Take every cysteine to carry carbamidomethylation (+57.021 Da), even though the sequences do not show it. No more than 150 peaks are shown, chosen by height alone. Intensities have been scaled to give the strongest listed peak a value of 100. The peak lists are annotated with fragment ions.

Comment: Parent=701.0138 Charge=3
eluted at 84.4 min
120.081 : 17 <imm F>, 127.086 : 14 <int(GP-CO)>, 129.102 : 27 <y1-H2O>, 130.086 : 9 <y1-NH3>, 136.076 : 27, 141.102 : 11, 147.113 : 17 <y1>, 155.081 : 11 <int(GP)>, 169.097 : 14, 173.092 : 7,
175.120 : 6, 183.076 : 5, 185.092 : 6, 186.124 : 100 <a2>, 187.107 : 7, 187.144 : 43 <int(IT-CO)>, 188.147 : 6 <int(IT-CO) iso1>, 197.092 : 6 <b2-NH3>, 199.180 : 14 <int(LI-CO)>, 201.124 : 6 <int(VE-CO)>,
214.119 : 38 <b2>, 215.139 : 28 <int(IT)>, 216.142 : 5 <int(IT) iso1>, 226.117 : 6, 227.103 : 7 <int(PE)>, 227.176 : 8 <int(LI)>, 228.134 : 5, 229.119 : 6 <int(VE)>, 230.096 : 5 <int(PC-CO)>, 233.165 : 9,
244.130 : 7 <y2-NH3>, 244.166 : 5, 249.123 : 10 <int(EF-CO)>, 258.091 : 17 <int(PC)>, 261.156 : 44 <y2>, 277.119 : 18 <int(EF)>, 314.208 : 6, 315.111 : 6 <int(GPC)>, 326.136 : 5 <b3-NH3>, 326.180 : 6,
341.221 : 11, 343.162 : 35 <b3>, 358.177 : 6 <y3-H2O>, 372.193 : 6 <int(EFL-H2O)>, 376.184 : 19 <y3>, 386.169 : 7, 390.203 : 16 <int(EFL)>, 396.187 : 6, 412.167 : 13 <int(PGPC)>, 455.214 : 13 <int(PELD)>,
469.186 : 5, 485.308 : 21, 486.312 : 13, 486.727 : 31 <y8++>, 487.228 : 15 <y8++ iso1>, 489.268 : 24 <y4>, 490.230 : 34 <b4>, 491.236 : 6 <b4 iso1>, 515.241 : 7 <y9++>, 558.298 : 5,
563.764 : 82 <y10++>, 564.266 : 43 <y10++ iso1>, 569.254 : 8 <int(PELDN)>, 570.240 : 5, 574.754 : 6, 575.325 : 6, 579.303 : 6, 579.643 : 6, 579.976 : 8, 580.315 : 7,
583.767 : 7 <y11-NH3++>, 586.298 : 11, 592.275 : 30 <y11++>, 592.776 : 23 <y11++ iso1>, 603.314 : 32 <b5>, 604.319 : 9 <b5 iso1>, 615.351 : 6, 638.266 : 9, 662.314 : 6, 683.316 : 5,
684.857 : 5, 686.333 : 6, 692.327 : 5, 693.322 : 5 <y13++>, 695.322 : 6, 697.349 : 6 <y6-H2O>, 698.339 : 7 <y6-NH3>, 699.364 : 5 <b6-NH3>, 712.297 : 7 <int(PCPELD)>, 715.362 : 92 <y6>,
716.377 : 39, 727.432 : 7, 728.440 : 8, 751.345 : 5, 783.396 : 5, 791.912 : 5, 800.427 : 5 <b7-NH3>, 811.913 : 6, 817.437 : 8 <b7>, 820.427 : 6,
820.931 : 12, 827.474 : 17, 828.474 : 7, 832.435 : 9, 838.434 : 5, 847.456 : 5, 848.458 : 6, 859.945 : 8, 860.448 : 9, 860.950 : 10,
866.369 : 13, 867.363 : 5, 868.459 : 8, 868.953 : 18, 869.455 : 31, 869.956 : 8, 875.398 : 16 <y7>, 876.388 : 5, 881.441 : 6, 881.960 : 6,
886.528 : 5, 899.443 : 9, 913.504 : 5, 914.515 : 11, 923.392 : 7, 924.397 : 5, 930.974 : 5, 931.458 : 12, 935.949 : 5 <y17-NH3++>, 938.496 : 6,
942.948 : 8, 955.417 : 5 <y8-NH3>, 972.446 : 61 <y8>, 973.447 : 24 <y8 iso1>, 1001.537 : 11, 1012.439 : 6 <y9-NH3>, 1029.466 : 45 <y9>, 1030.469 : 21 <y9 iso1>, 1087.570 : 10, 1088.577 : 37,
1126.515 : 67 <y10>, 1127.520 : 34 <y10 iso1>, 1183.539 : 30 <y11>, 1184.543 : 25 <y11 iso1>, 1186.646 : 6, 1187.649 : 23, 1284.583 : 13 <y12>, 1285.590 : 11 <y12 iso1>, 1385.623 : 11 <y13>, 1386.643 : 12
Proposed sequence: NVEFLITTGPGPCPELDNK - almost certain, 99%
Elemental formula: C92H145N23O31S; Theoretical neutral mass: 2100.0198 Da; Error: -0.1 ppm; Matched intensity: 66%; Cleavages seen: 16 of 18; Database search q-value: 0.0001; Species: Pisum sativum; Observed mass: 2100.020 Da

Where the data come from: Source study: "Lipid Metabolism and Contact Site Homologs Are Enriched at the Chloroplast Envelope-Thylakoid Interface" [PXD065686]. organism=Lathyrus oleraceus. Peptides were produced with trypsin as the protease. Instrument for these spectra: Orbitrap Eclipse.